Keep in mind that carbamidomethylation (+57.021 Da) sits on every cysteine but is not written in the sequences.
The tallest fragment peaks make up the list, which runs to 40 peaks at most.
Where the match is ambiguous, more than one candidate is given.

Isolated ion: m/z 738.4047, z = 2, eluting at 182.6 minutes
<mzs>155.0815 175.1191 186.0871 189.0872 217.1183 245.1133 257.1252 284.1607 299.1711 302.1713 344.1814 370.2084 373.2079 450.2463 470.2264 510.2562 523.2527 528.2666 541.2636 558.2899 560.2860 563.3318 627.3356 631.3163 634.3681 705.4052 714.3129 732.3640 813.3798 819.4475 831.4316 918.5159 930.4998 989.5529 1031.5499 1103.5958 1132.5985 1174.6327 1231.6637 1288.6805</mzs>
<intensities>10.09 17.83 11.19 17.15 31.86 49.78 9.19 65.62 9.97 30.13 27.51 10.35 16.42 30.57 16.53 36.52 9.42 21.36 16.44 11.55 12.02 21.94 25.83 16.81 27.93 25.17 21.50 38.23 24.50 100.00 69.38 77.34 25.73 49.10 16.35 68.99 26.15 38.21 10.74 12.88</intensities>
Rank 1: STLANAVNAALFQR (prob. 0.99)
Modifications: none; Explained intensity: 58%; Backbone bonds with an ion: 11 of 13; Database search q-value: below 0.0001; Observed mass: 1474.795 Da
Assignments:
175.12,y1
186.09,int(AN)
189.09,b2
257.13,int(ANA)
284.16,b3-18
299.17,int(LAN)
302.17,b3
370.21,int(LANA)
373.21,b4
450.25,y3
470.23,b5-17
541.26,b6-17
558.29,b6
563.33,y4
634.37,y5
705.41,y6
819.45,y7
918.52,y8
989.55,y9
1103.60,y10
1174.63,y11

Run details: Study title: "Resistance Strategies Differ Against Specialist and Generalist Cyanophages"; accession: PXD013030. Sample details: organism: Synechococcus; treatment: cyanophage infection. The proteins underwent trypsin digestion. MS/MS on Q Exactive, fragmentation by HCD.